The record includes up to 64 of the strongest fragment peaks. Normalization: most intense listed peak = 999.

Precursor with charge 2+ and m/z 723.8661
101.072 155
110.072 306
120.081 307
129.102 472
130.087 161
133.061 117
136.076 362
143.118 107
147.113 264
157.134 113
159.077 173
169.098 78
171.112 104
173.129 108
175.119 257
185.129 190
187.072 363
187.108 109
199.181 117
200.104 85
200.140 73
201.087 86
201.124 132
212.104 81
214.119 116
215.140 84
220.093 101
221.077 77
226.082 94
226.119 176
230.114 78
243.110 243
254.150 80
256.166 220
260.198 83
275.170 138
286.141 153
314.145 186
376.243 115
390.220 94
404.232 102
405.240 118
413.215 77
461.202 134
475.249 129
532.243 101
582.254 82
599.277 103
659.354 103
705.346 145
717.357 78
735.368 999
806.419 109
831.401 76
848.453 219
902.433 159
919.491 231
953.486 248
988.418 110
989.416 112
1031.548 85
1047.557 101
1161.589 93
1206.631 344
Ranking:
  DAVNQAIPYAEAGK (firm, 99%)
PTMs: none
Chemical formula: C63H99N17O22
Error: +1.8 ppm
Intensity explained: 47%
Bond coverage: 9 of 13
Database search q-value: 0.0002
Peak annotations: y7 (735.368), y1-H2O (129.102), b2 (187.072), Imm-Y (136.076), y1 (147.113), y9 (919.491), y8 (848.453), internal NQA (314.145), a2 (159.077), y1-NH3 (130.087), Imm-Q (101.072), b3 (286.141), y3 (275.170), internal PYAE (461.202), y5 (475.249), y2-NH3 (187.108), b6 (599.277), internal PYAEA (532.243), y10 (1047.557), y11 (1161.589), b6-NH3 (582.254), y7-H2O (717.357), internal AVNQ (413.215)

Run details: Digestion of the proteins employed trypsin. The data come from Q Exactive.